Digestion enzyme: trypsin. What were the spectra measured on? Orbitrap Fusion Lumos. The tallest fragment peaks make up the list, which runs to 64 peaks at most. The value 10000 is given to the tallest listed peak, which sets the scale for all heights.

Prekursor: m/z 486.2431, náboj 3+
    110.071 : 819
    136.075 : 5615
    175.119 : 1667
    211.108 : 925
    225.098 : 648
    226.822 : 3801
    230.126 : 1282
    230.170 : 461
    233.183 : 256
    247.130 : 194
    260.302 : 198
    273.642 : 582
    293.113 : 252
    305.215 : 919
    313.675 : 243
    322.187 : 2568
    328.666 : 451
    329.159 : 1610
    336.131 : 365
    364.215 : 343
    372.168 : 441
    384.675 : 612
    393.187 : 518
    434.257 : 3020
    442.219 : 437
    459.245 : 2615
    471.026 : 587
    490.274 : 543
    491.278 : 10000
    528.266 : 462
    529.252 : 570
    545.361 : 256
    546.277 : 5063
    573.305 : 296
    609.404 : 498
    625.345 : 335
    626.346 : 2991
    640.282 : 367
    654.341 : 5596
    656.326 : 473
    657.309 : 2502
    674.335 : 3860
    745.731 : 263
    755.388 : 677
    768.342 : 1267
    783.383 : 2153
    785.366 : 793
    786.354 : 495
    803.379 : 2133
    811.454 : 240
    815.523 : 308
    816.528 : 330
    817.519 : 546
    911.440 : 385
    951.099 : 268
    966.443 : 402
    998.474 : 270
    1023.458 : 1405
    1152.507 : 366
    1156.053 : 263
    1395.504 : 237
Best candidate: [TMTpro]-EGYEQSHFR, near certain, 99%
Elemental formula: C58[13C]7H94N16[15N]2O20; Calculated monoisotopic mass: 1455.7067 Da; Share of listed intensity explained: 82%; Measured neutral mass: 1455.707 Da
Fragment ions:
ion	m/z
b2	491.278
Imm-Y	136.075
b3	654.341
y4	546.277
y5	674.335
b1	434.257
a3	626.346
y3	459.245
y2	322.187
y5-NH3	657.309
b4	783.383
y6	803.379
y1	175.119
y5-NH3 2+	329.159
y8	1023.458
y3 2+	230.126
intact tag	305.215
Imm-H	110.071
y6-H2O	785.366
a4	755.388
internal-SH	225.098
y4 2+	273.642
y4-NH3	529.252
y6-H2O 2+	393.187
y6-NH3	786.354
y5-H2O	656.326
y4-H2O	528.266
y5-H2O 2+	328.666
internal-SHF	372.168
y3-NH3	442.219
y7	966.443
b5	911.440
b6	998.474
internal-YE	293.113